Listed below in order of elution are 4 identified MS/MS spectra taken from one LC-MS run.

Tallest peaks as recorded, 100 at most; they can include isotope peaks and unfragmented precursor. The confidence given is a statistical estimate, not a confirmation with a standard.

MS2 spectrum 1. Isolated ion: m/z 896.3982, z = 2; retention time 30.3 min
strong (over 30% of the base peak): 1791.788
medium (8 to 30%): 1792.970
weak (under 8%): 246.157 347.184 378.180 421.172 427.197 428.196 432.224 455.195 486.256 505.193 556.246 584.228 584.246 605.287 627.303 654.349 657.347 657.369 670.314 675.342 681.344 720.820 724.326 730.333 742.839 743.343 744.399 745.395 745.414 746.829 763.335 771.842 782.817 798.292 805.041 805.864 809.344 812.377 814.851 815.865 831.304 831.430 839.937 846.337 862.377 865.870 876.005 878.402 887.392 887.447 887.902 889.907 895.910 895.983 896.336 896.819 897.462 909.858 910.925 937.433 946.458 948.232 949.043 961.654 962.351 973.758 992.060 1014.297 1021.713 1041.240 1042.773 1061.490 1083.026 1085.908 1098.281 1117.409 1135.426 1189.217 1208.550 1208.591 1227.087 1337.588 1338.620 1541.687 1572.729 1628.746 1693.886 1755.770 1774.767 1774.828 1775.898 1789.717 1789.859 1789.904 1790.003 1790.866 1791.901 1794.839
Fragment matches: 246.157 [y(2)], 432.224 [y(4)], 657.369 [y(6)], 744.399 [y(7)], 831.430 [y(8)], 946.458 [y(9)], 1061.490 [y(10)], 1208.550 [y(11)], 1337.588 [y(12)], 742.839 [y(13)++], 1541.687 [y(14)], 1628.746 [y(15)], 814.851 [y(15)++], 455.195 [b(4)], 584.228 [b(5)], 846.337 [b(7)], 1135.426 [b(10)], 809.344 [b(15)++], 805.864 [y(15)-H2O++], 1117.409 [b(10)-H2O], 427.197 [a(4)], 887.392 [precursor-H2O++], 1791.788 [precursor], 743.343 [y(13)++ isotope]
Best candidate: YSGFEFDDSSPKGEAR
Match probability: 99%
Lower-ranked matches: none close
Modified residues: none
Theoretical neutral mass: 1790.7748 Da
Order taken from the database: P11-K12, G13-E14

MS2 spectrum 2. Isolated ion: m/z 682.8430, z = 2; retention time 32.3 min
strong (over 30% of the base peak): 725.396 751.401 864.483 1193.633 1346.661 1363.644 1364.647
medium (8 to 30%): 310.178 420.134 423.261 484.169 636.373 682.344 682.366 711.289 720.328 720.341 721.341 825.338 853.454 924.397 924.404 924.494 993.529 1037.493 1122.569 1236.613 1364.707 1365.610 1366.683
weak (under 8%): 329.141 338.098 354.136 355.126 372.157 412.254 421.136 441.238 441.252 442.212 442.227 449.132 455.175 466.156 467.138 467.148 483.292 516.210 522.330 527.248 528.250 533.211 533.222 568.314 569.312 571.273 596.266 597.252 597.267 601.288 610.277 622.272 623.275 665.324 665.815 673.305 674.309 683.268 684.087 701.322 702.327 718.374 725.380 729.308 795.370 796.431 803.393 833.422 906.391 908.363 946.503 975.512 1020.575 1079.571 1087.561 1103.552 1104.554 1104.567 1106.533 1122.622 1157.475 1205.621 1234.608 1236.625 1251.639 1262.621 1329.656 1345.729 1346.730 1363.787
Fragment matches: 310.178 [y(2)], 423.261 [y(3)], 522.330 [y(4)], 636.373 [y(5)], 751.401 [y(6)], 864.483 [y(7)], 993.529 [y(8)], 1122.569 [y(9)], 1236.613 [y(10)], 729.308 [b(6)], 975.512 [y(8)-H2O], 1104.554 [y(9)-H2O], 355.126 [b(3)-NH3], 484.169 [b(4)-NH3], 596.266 [b(5)-H2O], 597.252 [b(5)-NH3], 711.289 [b(6)-H2O], 825.338 [b(7)-H2O], 924.404 [b(8)-H2O], 1037.493 [b(9)-H2O], 597.267 [b(5)-H2O isotope]
Best candidate: QNEEIDNVIYK
Match probability: 99%
Lower-ranked matches: none close
Modified residues: none
Theoretical neutral mass: 1363.6620 Da
Order taken from the database: Y10-K11

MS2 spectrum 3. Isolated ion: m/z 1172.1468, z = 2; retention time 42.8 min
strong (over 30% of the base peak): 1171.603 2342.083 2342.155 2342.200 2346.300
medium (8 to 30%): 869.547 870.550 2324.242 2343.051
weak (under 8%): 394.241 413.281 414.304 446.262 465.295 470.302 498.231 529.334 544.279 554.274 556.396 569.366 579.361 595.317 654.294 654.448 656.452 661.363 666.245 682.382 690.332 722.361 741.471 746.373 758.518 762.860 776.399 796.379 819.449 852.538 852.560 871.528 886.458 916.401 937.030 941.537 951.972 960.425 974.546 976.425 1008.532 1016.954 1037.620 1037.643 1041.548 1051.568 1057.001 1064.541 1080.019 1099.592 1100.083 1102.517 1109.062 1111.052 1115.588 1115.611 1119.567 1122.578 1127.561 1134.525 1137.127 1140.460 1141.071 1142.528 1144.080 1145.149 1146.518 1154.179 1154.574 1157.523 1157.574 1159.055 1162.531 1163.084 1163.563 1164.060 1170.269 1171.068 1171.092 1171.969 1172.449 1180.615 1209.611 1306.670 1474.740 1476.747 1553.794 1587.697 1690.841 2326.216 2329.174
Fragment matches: 446.262 [y(4)], 819.449 [y(7)], 1122.578 [y(10)], 1209.611 [y(11)], 1306.670 [y(12)], 1474.740 [y(14)], 1051.568 [y(20)++], 1115.611 [y(21)++], 654.448 [b(6)], 869.547 [b(8)], 1037.643 [b(10)], 886.458 [y(17)-NH3++], 852.538 [b(8)-NH3], 870.550 [b(8) isotope]
Best candidate: IKSILVSQPAPSESSPYLDIAK
Match probability: 90%
Lower-ranked matches: none close
Modified residues: none
Theoretical neutral mass: 2342.2733 Da
Order taken from the database: S3-V6, S7-Q8, P9-A10, E13-S15, P16-L18, D19-K22

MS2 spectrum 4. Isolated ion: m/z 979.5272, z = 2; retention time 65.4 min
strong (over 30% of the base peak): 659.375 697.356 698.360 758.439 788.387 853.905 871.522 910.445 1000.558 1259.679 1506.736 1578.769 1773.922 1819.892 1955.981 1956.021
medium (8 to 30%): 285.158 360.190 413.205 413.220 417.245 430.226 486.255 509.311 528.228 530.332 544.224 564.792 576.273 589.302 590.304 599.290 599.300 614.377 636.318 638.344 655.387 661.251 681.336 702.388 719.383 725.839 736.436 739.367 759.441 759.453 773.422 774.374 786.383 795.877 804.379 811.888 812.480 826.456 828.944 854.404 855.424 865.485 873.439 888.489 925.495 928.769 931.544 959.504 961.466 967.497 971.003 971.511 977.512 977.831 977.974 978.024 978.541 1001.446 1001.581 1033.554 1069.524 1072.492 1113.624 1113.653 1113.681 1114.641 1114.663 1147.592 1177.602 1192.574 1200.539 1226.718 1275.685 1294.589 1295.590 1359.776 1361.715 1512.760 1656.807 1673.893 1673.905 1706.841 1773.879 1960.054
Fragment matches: 1033.554 [y(9)], 1147.592 [y(10)], 1359.776 [y(12)], 773.422 [y(13)++], 1673.893 [y(14)], 285.158 [b(3)], 413.220 [b(4)], 599.290 [b(5)], 925.495 [b(8)], 828.944 [y(14)-NH3++], 681.336 [b(6)-NH3], 1361.715 [b(12)-H2O], 971.003 [precursor-NH3++], 971.511 [precursor-NH3++ isotope]
Best candidate: NGIQWVINPLDEFALTK
Match probability: 90%
Lower-ranked matches: none close
Modified residues: none
Theoretical neutral mass: 1957.0309 Da
Order taken from the database: N1-I3, V6-I7, P9-K17
Probably mixed in: IVVFMNKVDMVDDAELLELVELELR, 3+, precursor 978.19. Ions: 417.245 [y(3)], 530.332 [y(4)], 659.375 [y(5)], 758.439 [y(6)], 931.544 [b(8)], 1113.653 [y(9)], 1506.736 [b(13)]

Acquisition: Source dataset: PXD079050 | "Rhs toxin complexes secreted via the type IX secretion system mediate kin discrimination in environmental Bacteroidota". Taxon: Chryseobacterium nematophagum. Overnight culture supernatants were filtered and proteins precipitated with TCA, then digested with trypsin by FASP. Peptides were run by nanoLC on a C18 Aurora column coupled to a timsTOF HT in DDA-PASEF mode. Experimental condition: material: culture supernatant (secreted proteins); time: overnight culture; extract: TCA precipitation. Peptides were generated by digestion with trypsin. Instrument for these spectra: timsTOF HT.